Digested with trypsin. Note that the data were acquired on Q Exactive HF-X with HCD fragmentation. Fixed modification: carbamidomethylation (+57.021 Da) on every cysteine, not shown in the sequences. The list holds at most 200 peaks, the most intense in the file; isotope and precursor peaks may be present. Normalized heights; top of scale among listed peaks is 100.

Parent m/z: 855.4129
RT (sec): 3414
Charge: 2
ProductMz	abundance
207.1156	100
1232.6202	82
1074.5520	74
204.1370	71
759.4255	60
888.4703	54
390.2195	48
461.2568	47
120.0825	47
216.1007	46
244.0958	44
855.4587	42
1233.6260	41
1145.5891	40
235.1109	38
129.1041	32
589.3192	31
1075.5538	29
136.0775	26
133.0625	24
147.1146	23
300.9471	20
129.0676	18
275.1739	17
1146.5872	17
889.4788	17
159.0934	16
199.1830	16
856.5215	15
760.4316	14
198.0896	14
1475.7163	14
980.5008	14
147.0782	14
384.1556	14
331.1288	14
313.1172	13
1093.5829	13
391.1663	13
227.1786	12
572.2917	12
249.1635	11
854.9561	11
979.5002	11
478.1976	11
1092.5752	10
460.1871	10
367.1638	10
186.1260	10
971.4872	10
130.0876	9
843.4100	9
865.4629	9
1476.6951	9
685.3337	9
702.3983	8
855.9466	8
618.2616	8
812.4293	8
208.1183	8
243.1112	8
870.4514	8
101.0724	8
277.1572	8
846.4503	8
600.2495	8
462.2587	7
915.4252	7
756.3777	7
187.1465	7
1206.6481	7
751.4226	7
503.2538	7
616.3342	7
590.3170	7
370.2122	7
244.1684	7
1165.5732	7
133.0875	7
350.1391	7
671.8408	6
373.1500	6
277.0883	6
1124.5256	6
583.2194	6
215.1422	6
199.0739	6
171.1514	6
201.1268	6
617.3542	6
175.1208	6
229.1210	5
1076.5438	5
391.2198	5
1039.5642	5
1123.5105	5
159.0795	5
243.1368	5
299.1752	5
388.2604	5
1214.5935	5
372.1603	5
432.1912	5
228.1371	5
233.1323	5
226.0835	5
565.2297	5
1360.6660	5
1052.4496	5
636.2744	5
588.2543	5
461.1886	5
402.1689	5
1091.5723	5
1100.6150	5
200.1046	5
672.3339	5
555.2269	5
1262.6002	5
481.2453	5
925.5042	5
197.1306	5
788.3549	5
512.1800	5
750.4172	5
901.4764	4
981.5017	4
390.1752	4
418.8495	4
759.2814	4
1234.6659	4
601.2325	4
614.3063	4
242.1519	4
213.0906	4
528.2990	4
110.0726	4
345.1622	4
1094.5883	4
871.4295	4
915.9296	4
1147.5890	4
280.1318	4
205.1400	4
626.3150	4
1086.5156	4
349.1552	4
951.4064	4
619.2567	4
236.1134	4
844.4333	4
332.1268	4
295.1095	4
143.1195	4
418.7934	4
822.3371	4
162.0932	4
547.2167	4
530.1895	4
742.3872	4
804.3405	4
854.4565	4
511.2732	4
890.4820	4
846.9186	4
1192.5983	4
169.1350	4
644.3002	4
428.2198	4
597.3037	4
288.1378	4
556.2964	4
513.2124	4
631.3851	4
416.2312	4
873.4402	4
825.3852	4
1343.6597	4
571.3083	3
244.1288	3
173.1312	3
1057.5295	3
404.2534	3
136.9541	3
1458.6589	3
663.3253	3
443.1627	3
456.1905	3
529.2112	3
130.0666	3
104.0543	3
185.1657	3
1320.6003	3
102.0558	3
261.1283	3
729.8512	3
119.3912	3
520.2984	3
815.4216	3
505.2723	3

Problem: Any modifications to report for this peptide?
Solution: Yes, the peptide bears deamidation on N3.

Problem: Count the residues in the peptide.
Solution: Length: 15 residues.

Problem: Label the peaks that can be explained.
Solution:
imm(Q): 101.0724
imm(E): 102.0558
imm(F): 120.0825
y1-H2O: 129.1041
y1-NH3: 130.0876
y1: 147.1146
int. SA: 159.0795
imm(W): 159.0934
y2-H2O: 186.1260
int. QS-H2O: 198.0896
int. QA: 200.1046
y2: 204.1370
y2 M+1: 205.1400
a2: 207.1156
a2 M+1: 208.1183
int. QS: 216.1007
b2: 235.1109
b2 M+1: 236.1134
int. LQ: 242.1519
int. N[Deamidated]Q: 244.0958
int. GLQ: 299.1752
int. N[Deamidated]QS-H2O: 313.1172
int. N[Deamidated]QS: 331.1288
b3-H2O: 332.1268
int. SAW: 345.1622
b3: 350.1391
int. GLQA: 370.2122
y3: 390.2195
int. FN[Deamidated]Q: 391.1663
y3 M+1: 391.2198
int. N[Deamidated]QSA: 402.1689
int. EGLQ: 428.2198
b4-H2O: 460.1871
b4-H2O M+1: 461.1886
y4: 461.2568
y4 M+1: 462.2587
b4: 478.1976
b5-H2O: 547.2167
b5: 565.2297
y5-NH3: 572.2917
y5: 589.3192
y5 M+1: 590.3170
b6-H2O: 618.2616
b6: 636.2744
y12-H2O^2+: 671.8408
y12-NH3^2+: 672.3339
y6: 702.3983
y13-NH3^2+: 729.8512
y7: 759.4255
y7 M+1: 760.4316
b7-H2O: 804.3405
y8-H2O: 870.4514
y8: 888.4703
y8 M+1: 889.4788
y8 M+2: 890.4820
b8: 951.4064
y9-NH3: 1057.5295
y9: 1074.5520
y9 M+1: 1075.5538
y10: 1145.5891
y10 M+1: 1146.5872
y10 M+2: 1147.5890
y11: 1232.6202
y11 M+1: 1233.6260
b12: 1320.6003
y12-NH3: 1343.6597
y13: 1475.7163

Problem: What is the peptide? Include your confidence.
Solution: SFN[Deamidated]QSAWEGLQAWGK (very high)

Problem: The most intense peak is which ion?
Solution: The peak at m/z 207.1156 is a2: the first 2 residues (SF), charge 1+, minus CO.